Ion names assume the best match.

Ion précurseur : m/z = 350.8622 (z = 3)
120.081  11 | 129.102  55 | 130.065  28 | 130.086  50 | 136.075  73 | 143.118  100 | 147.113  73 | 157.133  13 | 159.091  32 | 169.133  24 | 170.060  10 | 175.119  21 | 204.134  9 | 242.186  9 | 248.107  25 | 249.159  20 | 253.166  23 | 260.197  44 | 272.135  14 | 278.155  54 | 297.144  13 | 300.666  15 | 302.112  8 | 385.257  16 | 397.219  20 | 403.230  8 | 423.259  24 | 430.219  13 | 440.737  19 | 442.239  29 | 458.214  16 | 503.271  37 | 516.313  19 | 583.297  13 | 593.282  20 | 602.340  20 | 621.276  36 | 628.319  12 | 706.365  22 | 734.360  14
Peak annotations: 143.118 -> a1, 136.075 -> imm(Y), 147.113 -> y1, 129.102 -> y1-H2O, 130.086 -> y1-NH3, 260.197 -> y2, 621.276 -> int(RDWY), 159.091 -> imm(W), 442.239 -> b3, 423.259 -> y3, 440.737 -> y6++, 458.214 -> int(RDW), 272.135 -> int(RD), 628.319 -> b4, 242.186 -> y2-H2O, 302.112 -> int(DW)
Best candidate: [+57.0215]-IRDWYLK 65%; IRD[+57.0215]WYLK 20%
Protein: Keratin, type I cytoskeletal 19 (A0A3Q2L5E0)
Protein's organism: Equus caballus
Precursor neutral mass: 1049.565 Da

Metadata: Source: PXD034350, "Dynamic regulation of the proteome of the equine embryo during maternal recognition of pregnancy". The origin of the sample is Equus caballus. Digestion was done with trypsin. Fragmentation was carried out by HCD, with Q Exactive HF as the instrument.